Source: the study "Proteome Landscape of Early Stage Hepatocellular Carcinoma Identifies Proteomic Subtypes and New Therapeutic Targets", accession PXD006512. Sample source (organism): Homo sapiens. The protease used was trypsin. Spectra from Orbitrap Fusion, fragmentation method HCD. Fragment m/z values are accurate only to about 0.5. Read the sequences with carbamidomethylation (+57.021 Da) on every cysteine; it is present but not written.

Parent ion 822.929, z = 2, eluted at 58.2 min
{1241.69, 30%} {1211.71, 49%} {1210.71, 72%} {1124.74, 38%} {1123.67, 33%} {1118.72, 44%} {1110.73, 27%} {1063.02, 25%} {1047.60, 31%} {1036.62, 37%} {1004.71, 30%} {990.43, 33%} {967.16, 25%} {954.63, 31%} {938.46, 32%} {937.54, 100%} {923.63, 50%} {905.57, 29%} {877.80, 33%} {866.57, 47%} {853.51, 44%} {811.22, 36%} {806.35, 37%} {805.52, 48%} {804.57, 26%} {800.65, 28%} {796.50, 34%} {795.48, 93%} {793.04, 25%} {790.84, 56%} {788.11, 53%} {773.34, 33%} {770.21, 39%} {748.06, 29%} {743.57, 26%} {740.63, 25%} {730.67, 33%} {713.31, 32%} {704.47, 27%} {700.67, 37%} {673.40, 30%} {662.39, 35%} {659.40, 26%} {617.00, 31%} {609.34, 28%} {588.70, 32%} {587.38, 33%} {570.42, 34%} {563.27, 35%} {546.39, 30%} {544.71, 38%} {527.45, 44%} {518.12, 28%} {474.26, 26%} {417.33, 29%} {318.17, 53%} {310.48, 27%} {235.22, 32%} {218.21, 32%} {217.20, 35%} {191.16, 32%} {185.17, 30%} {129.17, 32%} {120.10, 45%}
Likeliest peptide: SFTVSSVAAPSWLHR
Posterior probability: 99%
Modified residues: none
Monoisotopic mass: 1643.8420 Da
Intensity explained: 29%
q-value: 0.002
Protein: Vigilin (HDLBP, Q00341)
Taxon: Homo sapiens
Measured neutral mass: 1643.843 Da
Specificity: one end was not made by the enzyme
Interpreted peaks: 937.54 y8; 795.48 y6; 1210.71 y11; 318.17 b3-H2O; 1211.71 y11 M+1; 866.57 y7; 120.10 imm(F); 1036.62 y9; 796.50 y6 M+1; 1123.67 y10; 938.46 y8 M+1; 235.22 b2; 417.33 b4-H2O; 609.34 b6